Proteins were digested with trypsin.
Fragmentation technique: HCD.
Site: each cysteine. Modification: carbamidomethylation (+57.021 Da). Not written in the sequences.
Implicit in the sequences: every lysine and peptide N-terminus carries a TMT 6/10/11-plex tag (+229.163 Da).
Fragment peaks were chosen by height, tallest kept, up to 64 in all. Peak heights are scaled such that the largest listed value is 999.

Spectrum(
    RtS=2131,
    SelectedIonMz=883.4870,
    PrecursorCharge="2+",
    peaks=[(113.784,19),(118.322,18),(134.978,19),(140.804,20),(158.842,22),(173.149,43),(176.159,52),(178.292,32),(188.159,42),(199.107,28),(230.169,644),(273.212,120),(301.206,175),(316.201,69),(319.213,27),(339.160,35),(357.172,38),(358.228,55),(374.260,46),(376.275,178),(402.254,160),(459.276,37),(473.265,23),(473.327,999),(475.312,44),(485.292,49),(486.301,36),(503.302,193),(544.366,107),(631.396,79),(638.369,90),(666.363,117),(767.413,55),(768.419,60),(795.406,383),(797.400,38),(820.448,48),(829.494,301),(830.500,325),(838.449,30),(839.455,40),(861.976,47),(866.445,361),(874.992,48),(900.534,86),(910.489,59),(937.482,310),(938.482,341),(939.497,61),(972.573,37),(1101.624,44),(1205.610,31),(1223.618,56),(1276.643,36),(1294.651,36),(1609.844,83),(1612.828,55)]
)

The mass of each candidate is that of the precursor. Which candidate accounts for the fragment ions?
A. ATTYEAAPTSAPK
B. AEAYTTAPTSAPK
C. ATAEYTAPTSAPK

A, sequence ATTYEAAPTSAPK. Matched fragment ions of the b and y series: 13 for A, 9 for B and 10 for C.

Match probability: 99%
Ions assigned:
199.107 → int. PT
230.169 → cleaved tag
273.212 → a1+
301.206 → b1+
374.260 → a2+
376.275 → y1+
402.254 → b2+
473.327 → y2+
485.292 → b3-H2O+
503.302 → b3+
544.366 → y3+
631.396 → y4+
638.369 → a4+
666.363 → b4+
767.413 → a5+
795.406 → b5+
829.494 → y6+
838.449 → a6+
866.445 → b6+
900.534 → y7+
937.482 → b7+
938.482 → b7+ iso1